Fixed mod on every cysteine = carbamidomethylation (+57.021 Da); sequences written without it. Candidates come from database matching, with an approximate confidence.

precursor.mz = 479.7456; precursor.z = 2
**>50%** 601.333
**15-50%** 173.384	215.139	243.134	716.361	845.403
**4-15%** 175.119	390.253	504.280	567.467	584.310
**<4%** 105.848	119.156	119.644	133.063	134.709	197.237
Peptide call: IEDPLSER, 0.99
Mods: none
Calculated monoisotopic mass: 957.4767 Da
Precursor error: -0.1 ppm
Matched intensity: 84%
Bond coverage: 5 of 7
Source protein: ATP-dependent Clp protease ATP-binding subunit ClpC1 (clpC1, A0A0D8FUM5)
Position in protein: 792-799
Observed mass: 957.477 Da
Residues whose order the peaks leave open: L5-E7
Peak assignments:
175.119,y1
215.139,a2
243.134,b2
504.280,y4
584.310,y5-NH3
601.333,y5
716.361,y6
845.403,y7

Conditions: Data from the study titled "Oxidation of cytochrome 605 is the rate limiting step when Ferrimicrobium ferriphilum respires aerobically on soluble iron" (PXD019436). The sample material stems from Ferrimicrobium acidiphilum DSM 19497. Experimental condition: strain: DSM 19497; material: cells. The sample was digested using trypsin. The instrument in this experiment was Orbitrap Fusion; ions were fragmented by HCD.